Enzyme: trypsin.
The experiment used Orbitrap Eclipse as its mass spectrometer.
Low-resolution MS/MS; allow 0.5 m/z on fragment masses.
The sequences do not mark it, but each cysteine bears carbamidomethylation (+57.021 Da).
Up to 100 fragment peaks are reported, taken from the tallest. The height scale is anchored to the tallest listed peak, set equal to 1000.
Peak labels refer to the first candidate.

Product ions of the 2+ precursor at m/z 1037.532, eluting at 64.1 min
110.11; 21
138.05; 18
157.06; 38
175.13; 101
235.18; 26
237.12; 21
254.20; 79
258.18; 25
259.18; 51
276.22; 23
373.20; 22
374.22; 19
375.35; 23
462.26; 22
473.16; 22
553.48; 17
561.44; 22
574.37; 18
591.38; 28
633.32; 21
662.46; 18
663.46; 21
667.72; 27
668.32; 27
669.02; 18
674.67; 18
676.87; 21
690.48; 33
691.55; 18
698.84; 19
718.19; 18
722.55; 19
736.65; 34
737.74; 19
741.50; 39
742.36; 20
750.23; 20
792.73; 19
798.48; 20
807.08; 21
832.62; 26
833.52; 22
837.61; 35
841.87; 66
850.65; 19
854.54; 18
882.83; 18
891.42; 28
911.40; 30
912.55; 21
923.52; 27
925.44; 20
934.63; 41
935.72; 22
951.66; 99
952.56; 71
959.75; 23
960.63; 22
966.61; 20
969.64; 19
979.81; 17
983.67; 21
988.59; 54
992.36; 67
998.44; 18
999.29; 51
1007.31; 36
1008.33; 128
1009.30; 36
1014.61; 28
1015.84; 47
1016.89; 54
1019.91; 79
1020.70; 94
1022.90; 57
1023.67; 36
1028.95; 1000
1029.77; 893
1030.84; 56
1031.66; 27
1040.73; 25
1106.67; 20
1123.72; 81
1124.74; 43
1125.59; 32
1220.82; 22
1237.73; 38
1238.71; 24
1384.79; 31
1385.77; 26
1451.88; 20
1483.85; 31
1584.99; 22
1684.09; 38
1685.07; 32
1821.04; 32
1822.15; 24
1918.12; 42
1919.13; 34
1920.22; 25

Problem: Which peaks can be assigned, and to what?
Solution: 175.13 y1, 276.22 y2, 375.35 y3, 462.26 y4, 722.55 y6, 969.64 y8, 1123.72 y10, 1384.79 y12, 1483.85 y13, 1684.09 y15, 1821.04 y16, 1918.12 y17, 959.75 y17 2+, 254.20 b2, 591.38 b5, 690.48 b6, 837.61 b7, 951.66 b8, 259.18 y2-NH3, 1220.82 y11-NH3, 237.12 b2-NH3, 373.20 b3-H2O, 934.63 b8-NH3, 923.52 a8, 1020.70 a9, 1584.99 a14, 1028.95 p-H2O 2+, 110.11 imm(H), 691.55 b6 isotope, 935.72 b8-NH3 isotope, 1124.74 y10 isotope, 1385.77 y12 isotope, 1685.07 y15 isotope, 1822.15 y16 isotope, 1919.13 y17 isotope

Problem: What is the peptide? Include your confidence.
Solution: RPHSIVFNPGCSFLSVTR
Posterior probability: 99%